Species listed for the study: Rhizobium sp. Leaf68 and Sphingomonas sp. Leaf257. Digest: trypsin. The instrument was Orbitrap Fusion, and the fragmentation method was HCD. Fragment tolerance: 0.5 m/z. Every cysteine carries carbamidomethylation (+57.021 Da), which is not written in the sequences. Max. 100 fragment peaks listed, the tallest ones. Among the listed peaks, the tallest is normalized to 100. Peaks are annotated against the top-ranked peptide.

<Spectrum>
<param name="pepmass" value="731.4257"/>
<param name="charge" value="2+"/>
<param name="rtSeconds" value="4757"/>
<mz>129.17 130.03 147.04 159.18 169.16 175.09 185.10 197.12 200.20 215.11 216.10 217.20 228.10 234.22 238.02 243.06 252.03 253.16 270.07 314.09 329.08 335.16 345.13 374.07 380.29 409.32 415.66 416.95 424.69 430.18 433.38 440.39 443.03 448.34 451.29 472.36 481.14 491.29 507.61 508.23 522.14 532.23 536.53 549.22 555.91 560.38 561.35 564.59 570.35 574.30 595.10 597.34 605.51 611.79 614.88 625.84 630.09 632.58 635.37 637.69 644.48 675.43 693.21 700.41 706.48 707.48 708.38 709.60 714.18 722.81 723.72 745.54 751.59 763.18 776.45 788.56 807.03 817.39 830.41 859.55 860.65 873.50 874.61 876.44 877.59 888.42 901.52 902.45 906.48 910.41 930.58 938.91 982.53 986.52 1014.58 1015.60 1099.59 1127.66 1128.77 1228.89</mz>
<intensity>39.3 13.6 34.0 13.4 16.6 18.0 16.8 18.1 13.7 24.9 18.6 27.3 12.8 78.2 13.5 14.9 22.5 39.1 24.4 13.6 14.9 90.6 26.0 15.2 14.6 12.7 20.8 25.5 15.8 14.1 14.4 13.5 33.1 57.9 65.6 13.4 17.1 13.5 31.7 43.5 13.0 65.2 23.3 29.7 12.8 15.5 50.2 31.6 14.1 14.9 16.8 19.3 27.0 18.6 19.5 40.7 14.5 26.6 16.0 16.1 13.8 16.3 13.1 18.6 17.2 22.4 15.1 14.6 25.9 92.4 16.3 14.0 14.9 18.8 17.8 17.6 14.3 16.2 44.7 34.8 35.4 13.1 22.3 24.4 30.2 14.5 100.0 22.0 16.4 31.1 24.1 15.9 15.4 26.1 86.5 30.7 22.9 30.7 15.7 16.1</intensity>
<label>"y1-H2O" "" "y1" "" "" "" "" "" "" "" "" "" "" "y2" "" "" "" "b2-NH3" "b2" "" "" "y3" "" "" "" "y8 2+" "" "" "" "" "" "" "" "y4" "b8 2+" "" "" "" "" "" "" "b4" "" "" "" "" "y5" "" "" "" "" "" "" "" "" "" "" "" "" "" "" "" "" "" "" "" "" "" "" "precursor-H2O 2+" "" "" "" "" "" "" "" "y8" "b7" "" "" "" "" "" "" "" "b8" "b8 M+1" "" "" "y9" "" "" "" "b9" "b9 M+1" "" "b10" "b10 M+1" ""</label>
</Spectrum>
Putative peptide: IRFDLGQAILTSK (confidence 99%)
Mods: none | Molecular formula: C66H112N18O19 | Bonds covered: 9 of 12 | Observed mass: 1460.837 Da | Residues whose order the peaks leave open: I1-R2, F3-D4, G6-Q7